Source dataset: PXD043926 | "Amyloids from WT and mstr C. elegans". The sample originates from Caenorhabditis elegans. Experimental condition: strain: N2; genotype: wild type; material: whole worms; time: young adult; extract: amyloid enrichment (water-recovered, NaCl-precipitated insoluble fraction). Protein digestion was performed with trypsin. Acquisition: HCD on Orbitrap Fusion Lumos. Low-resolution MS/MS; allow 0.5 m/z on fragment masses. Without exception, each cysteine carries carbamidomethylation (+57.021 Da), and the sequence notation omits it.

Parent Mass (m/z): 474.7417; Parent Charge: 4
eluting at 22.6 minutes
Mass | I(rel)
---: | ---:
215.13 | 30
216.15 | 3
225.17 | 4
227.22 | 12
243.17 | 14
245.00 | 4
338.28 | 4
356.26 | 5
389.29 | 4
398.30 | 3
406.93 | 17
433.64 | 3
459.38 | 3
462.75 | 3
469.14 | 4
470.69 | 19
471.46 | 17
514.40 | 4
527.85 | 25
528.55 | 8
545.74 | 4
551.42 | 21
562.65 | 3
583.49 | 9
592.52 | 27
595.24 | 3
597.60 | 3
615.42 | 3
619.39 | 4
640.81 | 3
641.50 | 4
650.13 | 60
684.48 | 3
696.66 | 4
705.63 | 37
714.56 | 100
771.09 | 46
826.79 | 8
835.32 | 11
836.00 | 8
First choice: IIEIEDELEHERQSR, very strong, 99%
Precursor error: -0.4 ppm
Cleavages seen: 7 of 14
Source protein: Myosin-1 (myo-1, P02567)
Measured neutral mass: 1894.938 Da
Fragment ions: 227.22 = b2, 356.26 = b3, 406.93 = y6 2+, 527.85 = y8 2+, 583.49 = y9-H2O 2+, 592.52 = y9 2+, 650.13 = y10 2+, 714.56 = y11 2+, 771.09 = y12 2+, 826.79 = y13-H2O 2+ or y13-NH3 2+, 835.32 = y13 2+